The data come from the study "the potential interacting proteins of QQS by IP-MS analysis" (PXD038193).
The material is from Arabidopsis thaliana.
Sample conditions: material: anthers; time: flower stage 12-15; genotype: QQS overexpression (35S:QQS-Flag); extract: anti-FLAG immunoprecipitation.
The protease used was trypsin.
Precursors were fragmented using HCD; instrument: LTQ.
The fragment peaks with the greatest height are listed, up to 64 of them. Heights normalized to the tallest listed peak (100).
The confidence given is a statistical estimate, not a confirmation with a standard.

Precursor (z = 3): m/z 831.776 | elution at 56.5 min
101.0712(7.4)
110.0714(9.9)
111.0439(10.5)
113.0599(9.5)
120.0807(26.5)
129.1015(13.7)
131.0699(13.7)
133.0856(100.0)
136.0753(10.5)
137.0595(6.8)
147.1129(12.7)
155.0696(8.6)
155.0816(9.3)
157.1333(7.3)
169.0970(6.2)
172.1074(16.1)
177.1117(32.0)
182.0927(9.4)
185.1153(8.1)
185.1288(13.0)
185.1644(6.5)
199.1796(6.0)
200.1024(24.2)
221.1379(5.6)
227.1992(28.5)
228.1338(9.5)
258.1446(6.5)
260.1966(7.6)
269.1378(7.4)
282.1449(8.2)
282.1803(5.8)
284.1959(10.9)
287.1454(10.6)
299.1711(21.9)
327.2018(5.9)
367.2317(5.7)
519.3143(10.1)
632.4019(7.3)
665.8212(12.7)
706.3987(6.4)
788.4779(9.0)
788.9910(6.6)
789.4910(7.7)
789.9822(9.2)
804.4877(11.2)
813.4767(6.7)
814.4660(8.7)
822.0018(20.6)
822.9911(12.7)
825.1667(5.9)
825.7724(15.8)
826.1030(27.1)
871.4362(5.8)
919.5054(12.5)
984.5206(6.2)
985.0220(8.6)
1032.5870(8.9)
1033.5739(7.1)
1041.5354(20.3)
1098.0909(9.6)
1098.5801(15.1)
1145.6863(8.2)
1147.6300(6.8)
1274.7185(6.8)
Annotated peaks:
147.1129,y1
260.1966,y2
519.3143,y5
632.4019,y6
804.4877,y8
919.5054,y9
1032.5870,y10
1145.6863,y11
1274.7185,y12
706.3987,y13(2+)
984.5206,y18(2+)
1041.5354,y19(2+)
1098.0909,y20(2+)
1147.6300,y21(2+)
200.1024,b2
299.1711,b3
129.1015,y1-H2O
182.0927,b2-H2O
282.1449,b3-NH3
665.8212,b12-H2O(2+)
101.0712,a1
172.1074,a2
825.7724,parent-H2O(3+)
826.1030,parent-NH3(3+)
284.1959,internal AVI
327.2018,internal VIN
110.0714,Imm-H
985.0220,y18(2+) 13C
Possible sequences:
#1 QAVINNLEEAHELIDTAISTALK, confident, 99%
Modified residues: none; Explained intensity: 41%; Backbone bonds with an ion: 14 of 22; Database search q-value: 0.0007; Measured neutral mass: 2492.306 Da; Peptide ends: one end was not made by the enzyme